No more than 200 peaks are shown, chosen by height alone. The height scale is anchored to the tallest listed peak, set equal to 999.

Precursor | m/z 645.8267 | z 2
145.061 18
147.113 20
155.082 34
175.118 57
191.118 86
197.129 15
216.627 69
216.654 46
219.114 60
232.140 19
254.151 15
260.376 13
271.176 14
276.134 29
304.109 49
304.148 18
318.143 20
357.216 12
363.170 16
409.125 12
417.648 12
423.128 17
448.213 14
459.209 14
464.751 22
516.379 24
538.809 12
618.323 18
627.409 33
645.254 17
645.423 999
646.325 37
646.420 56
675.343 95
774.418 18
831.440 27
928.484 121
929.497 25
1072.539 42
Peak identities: 175.118 y1 | 232.140 y2 | 448.213 y4 | 618.323 y6 | 675.343 y7 | 774.418 y8 | 831.440 y9 | 928.484 y10 | 464.751 y10^2 | 1072.539 y12 | 219.114 b2 | 276.134 b3 | 363.170 b4 | 191.118 a2 | 145.061 int GS | 155.082 int PG | 254.151 int PGV
Likeliest peptide: AFGSPGVGGISEGR (0.99)
Modifications: none
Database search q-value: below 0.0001
Protein: protein-ribulosamine 3-kinase (FN3K, A0AAA9TNS6)

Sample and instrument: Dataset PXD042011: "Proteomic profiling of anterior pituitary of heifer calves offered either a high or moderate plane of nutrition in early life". The biological source of the sample is Bos taurus. Experimental condition: material: anterior pituitary; time: 21 weeks of age. Proteins were subjected to digestion with trypsin. Mass spectrometer: Q Exactive HF. Fragmentation method: HCD.